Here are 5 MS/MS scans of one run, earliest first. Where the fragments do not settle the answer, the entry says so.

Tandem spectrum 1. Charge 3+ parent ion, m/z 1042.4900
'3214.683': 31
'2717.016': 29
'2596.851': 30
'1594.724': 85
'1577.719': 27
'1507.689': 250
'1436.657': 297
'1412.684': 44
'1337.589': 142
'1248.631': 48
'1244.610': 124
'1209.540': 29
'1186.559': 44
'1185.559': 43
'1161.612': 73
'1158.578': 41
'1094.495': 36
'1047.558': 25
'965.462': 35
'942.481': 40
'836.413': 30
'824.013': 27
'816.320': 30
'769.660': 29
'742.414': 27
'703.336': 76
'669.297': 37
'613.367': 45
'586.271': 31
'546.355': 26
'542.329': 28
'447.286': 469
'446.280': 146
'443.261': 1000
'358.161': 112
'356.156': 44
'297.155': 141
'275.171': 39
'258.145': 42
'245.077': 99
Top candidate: DEIVEIHEENEVASGTQSGGTEAEAVPAQK selected as M+1 (prob. 90%)
Modifications: none; Chemical formula: C129H206N36O54; From protein: A-kinase anchor protein 12 (AKAP12, Q02952); Residues: 1189-1218
Interpreted peaks: {"b2": 245.077, "y2-NH3": 258.145, "y2": 275.171, "internal PAQ": 297.155, "b3": 358.161, "y4": 443.261, "y5": 542.329, "b5": 586.271, "y6": 613.367, "b11++": 669.297, "y7": 742.414, "b7": 836.413, "y9": 942.481, "b8": 965.462, "b9": 1094.495, "y13": 1244.610, "b11": 1337.589, "b12": 1436.657, "b13": 1507.689, "b14": 1594.724}

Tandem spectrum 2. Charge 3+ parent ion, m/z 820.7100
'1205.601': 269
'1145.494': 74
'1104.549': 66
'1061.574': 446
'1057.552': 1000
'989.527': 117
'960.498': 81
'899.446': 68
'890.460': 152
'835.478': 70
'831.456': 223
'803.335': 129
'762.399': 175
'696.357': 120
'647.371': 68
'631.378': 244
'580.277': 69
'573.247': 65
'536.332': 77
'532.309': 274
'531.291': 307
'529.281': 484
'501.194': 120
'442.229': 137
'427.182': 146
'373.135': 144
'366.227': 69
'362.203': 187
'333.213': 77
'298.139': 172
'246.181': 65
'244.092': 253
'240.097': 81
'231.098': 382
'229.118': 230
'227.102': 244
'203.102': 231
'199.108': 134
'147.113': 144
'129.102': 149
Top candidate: LDVNSNC(+57.02)VNEEQ(+0.98)PEAEVGISQK (prob. 70%); or LDVNSNC(+57.02)VNEEQPEAEVGISQK selected as M+1 (prob. 25%)
From protein: Ankyrin repeat and MYND domain-containing protein 2 (ANKMY2, Q8IV38); Residues: 384-405
Interpreted peaks, taking the likeliest candidate: {"y1-H2O": 129.102, "y1": 147.113, "internal Q(+0.98)P-CO": 199.108, "internal Q(+0.98)P": 227.102, "b2": 229.118, "internal NE": 244.092, "internal PEA": 298.139, "y3": 362.203, "internal NEE": 373.135, "internal Q(+0.98)PEA": 427.182, "b4": 442.229, "y10++": 529.281, "y5": 532.309, "y6": 631.378, "b7": 803.335, "y8": 831.456, "y9": 960.498, "y10": 1057.552, "b10": 1145.494}

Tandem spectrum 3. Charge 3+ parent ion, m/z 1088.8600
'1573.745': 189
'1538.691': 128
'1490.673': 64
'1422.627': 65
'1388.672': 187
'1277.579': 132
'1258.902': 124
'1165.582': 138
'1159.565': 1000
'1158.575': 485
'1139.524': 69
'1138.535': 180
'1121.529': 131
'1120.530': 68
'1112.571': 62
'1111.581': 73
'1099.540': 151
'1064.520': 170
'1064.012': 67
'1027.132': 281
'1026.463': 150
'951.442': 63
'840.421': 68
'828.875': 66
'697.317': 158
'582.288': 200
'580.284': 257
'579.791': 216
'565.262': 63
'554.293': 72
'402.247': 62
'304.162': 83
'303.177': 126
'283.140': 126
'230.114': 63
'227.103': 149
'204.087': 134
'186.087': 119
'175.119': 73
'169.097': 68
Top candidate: ISNSATYSGSVAPANSALGQTQ(+0.98)PSDQDTLVQR (prob. 60%); or ISNSATYSGSVAPANSALGQTQPSDQ(+0.98)DTLVQR (prob. 25%); or none of these (prob. 15%)
From protein: PDZ and LIM domain protein 5 (PDLIM5, Q96HC4); Residues: 376-407
Interpreted peaks, taking the likeliest candidate: {"y1": 175.119, "internal PAN": 283.140, "y2": 303.177, "y3": 402.247, "internal PANSAL": 554.293, "y10++": 579.791, "y20++": 1064.012, "y21++": 1099.540, "b12-H2O": 1120.530, "b12": 1138.535, "y10": 1158.575, "y12": 1388.672, "b16-NH3": 1490.673, "y14": 1573.745}

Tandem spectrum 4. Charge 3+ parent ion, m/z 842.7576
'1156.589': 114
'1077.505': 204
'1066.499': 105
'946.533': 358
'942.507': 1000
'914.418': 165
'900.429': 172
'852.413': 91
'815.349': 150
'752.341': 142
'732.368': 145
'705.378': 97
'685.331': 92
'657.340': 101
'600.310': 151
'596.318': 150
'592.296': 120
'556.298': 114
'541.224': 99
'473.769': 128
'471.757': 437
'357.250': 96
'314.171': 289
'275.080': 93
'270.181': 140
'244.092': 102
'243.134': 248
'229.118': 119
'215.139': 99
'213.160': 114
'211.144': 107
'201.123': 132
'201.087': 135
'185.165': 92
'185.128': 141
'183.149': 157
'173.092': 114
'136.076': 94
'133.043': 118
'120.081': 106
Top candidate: LEAIETQDPSLGC(+57.02)GLPLNC(+57.02)TPIK (prob. 90%)
Modifications: carbamidomethylation on C13 and carbamidomethylation on C19; Chemical formula: C108H180N28O37S2; From protein: Histone chaperone ASF1B (ASF1B, Q9NVP2); Residues: 160-182
Interpreted peaks: {"immonium C(cam)": 133.043, "internal EA-CO": 173.092, "internal LP-CO": 183.149, "internal AI": 185.128, "internal EA": 201.087, "internal SL": 201.123, "internal LP": 211.144, "a2": 215.139, "b2": 243.134, "internal QD": 244.092, "internal NC(+57.02)": 275.080, "b3": 314.171, "y3": 357.250, "y8++": 471.757, "b5": 556.298, "y5-H2O": 600.310, "b6": 657.340, "y6": 732.368, "b8": 900.429, "y8": 942.507, "b10-H2O": 1066.499}

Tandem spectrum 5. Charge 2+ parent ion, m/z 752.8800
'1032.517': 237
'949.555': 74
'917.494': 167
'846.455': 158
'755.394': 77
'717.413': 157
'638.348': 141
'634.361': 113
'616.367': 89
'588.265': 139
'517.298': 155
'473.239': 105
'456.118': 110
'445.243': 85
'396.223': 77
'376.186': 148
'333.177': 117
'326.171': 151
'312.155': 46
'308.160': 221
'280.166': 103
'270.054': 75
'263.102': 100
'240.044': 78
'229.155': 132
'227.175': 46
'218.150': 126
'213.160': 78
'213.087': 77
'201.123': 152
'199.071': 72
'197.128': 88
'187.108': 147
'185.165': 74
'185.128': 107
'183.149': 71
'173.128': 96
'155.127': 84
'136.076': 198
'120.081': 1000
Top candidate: (-17.03)-QTLFDAETVALDAK (prob. 99%)
Modifications: cyclisation to pyroglutamate on the N-terminus; Chemical formula: C67H105N15O24; From protein: Centromere-associated protein E (CENPE, Q02224); Residues: 625-638
Interpreted peaks: {"immonium F": 120.081, "internal AL": 185.128, "y2-NH3": 201.123, "b2": 213.087, "y2": 218.150, "internal FD": 263.102, "b3-H2O": 308.160, "b3": 326.171, "y3": 333.177, "internal LFD": 376.186, "a4": 445.243, "b4": 473.239, "y5": 517.298, "b5": 588.265, "y6": 616.367, "y7": 717.413, "y8": 846.455, "y9": 917.494, "y10": 1032.517}

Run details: Origin (species): Homo sapiens. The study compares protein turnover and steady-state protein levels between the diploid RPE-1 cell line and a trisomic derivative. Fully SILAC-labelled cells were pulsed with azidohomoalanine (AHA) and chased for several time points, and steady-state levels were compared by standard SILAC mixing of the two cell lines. Sample details: strain: RPE-1; material: cells; time: 2 h chase. Protease used: trypsin. Peptide fragmentation: HCD.